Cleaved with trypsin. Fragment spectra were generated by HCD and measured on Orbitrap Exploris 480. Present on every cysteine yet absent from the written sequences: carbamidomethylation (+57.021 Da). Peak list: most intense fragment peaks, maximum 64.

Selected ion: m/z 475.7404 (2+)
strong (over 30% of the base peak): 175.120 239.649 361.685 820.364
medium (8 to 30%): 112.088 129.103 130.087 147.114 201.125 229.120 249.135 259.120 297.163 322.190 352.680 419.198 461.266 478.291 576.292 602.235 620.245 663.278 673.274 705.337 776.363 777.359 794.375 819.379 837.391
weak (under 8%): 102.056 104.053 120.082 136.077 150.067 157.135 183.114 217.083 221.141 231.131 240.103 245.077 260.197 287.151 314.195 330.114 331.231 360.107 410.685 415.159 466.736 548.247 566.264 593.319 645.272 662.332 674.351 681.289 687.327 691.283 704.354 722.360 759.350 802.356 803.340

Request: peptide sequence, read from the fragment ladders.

For precursor m/z 475.7404 and charge 2+: neutral mass 949.466 Da.

y-ion series, C-terminus onward, starting at 19.018 (water plus a proton):
y1 175.120: +156.102 = R
y3 478.291: +303.171 = a gap consistent with F + R
y4 593.319: +115.028 = D
y5 722.360: +129.041 = E
y6 837.391: +115.031 = D
Between the last y ion and the whole peptide (MH+): 113.08 = L/I

Series: b; read from: N-terminus; start: a proton (1.007):
b2 229.120: +228.113 = a gap consistent with D + L/I, or E + V, or M + P
b(n) 776.363: +547.243 = an open gap
Mass difference, last b ion to MH+ minus H2O: 156.10 = R

Sequence with mass gaps: LDED[303.171 Da]R. L = Leu or Ile.

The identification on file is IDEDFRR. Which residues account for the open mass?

Gap 303.171 -> FR (303.170)
The whole peptide comes to 949.462 Da, against 949.466 measured.

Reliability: 99%
Ion assignments: 175.120 = y1+, 478.291 = y3+, 593.319 = y4+, 297.163 = y4++, 722.360 = y5+, 361.685 = y5++, 837.391 = y6+, 419.198 = y6++, 229.120 = b2+, 776.363 = b6+, 314.195 = y2-NH3+, 461.266 = y3-NH3+, 576.292 = y4-NH3+, 704.354 = y5-H2O+, 705.337 = y5-NH3+, 352.680 = y5-H2O++, 819.379 = y6-H2O+, 820.364 = y6-NH3+, 410.685 = y6-NH3++, 201.125 = a2+, 466.736 = precursor-H2O++, 217.083 = int DE-CO, 245.077 = int DE, 360.107 = int DED, 548.247 = int EDFR, 102.056 = E immonium, 112.088 = R-NH3 immonium, 120.082 = F immonium